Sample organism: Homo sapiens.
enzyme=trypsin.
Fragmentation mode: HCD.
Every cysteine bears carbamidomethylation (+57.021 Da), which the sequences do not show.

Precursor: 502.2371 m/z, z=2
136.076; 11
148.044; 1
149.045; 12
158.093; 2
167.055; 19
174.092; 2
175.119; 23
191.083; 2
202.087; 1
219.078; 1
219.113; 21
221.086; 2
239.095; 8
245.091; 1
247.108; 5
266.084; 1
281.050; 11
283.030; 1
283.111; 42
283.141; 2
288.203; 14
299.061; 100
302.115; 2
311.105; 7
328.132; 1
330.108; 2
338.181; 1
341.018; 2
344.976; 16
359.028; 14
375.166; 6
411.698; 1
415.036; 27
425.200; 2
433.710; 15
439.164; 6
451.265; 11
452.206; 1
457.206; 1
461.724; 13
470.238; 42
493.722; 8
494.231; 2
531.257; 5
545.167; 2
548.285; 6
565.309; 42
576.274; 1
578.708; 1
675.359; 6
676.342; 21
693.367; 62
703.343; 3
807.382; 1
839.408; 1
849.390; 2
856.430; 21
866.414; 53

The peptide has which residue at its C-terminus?
Arginine [R].

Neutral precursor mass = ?
From (m/z − 1.00728) × 2 we get 1002.460 Da.

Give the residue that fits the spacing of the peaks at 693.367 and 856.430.
With a residue mass of 163.063, tyrosine (Y) matches the gap of 163.063.

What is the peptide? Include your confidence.
M[Oxidation]YQNYLR
Confidence in the match: 0.99

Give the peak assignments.
136.08 imm Y, 158.09 y_1-17, 175.12 y_1, 247.11 b_2-64, 283.11 a_2, 288.20 y_2, 311.11 b_2, 375.17 b_3-64, 439.16 b_3, 451.27 y_3, 470.24 prec-64^2, 493.72 prec-17^2, 548.29 y_4-17, 565.31 y_4, 676.34 y_5-17, 693.37 y_5, 839.41 y_6-17, 856.43 y_6

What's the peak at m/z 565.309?
The ion at m/z 565.309 is y_4, corresponding to the last 4 residues (NYLR), charge 1+.